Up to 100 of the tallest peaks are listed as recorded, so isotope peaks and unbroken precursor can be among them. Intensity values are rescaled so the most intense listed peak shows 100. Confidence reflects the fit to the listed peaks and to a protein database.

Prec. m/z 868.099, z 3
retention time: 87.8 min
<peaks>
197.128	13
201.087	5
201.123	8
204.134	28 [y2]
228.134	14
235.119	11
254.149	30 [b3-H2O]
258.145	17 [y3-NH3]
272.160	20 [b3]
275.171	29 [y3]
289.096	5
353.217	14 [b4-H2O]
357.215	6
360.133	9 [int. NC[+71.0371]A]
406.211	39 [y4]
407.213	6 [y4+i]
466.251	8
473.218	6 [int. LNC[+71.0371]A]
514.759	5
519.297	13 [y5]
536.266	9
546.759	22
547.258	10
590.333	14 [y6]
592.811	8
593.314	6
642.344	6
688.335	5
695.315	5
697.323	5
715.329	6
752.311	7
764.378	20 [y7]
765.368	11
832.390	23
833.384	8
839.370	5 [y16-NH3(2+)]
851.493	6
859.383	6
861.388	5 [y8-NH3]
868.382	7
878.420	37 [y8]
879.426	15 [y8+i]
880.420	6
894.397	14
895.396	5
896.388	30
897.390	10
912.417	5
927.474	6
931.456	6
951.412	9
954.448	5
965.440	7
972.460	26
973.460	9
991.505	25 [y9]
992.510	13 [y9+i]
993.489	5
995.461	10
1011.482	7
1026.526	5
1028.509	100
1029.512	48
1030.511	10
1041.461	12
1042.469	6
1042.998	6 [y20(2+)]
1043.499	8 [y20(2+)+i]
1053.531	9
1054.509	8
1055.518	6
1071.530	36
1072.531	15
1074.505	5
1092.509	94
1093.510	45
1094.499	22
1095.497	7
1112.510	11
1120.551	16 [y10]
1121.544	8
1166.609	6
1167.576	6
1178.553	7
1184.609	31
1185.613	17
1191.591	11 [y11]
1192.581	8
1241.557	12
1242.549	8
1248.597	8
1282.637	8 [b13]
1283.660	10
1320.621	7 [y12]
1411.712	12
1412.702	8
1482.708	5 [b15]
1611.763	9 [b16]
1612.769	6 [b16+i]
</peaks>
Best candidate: GITVFPHVGGSTEEAELNC[+71.0371]AIMAGK (prob. 90%)
PTMs: propionamide on C19
Chemical formula: C112H180N30O37S2
Calculated mass: 2601.2567 Da
Explained intensity: 30%
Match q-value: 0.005
From protein: D-3-phosphoglycerate dehydrogenase (IGS65_000500, A0AAX1K2S6)
Residues whose order the peaks leave open: G1-T3, V4-F5, P6-E13, G24-K25

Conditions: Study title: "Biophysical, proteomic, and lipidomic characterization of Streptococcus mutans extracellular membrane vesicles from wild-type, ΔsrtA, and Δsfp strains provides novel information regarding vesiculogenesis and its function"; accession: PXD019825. Sample origin: Streptococcus mutans serotype C. Sample details: material: cytoplasmic membrane; medium: Terleckyj defined medium; genotype: srtA deletion. The peptides result from digestion with trypsin. Recorded on Q Exactive HF.